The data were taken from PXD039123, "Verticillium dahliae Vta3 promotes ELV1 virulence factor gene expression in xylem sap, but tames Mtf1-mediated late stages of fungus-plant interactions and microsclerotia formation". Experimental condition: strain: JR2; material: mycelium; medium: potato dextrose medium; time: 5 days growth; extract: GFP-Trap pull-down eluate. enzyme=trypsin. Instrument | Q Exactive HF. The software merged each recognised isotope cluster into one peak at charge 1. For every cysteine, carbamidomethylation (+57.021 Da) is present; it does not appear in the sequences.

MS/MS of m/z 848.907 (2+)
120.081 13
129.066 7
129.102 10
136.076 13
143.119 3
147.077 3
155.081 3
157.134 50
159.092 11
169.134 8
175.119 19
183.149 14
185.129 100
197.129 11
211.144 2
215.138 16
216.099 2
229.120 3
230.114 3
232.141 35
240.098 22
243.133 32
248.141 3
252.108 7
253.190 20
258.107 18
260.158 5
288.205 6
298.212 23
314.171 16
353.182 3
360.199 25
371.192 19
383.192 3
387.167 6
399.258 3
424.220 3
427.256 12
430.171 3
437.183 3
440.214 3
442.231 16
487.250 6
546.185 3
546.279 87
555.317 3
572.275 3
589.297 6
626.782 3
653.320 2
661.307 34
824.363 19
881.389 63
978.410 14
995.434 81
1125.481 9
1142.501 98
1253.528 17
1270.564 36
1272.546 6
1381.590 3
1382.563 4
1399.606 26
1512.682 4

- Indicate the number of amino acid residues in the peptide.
  Residues: 14.

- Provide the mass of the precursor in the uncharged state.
  Computed: 1695.799 Da. Method: (m/z − 1.00728) × 2.

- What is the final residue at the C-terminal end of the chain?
  R, arginine.

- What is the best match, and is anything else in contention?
  IAIEQFNGYDWQGR (99%)

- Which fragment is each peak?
  b2	185.129
y9	1142.501
y4	546.279
y8	995.434
y7	881.389
a2	157.134
y10	1270.564
y2	232.141
y5	661.307
internal IE	243.133
y11	1399.606
y3	360.199
b3	298.212
internal EQ-H2O	240.098
internal IEQ	371.192
y6	824.363
y1	175.119
internal EQ	258.107
y10-NH3	1253.528
internal AIE	314.171
internal IE-CO	215.138
internal AIEQ	442.231
y8-NH3	978.410
imm F	120.081
imm Y	136.076
b4	427.256
imm W	159.092
y9-NH3	1125.481
y12	1512.682
y11-NH3	1382.563
internal EQ-CO	230.114
y11-H2O	1381.590
internal DWQ	430.171
a4	399.258
internal IEQ-H2O	353.182
b5	555.317
y10-H2O++	626.782

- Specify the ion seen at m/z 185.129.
  You are looking at b2 at m/z 185.129, which corresponds to the first 2 residues (IA), charge 1+.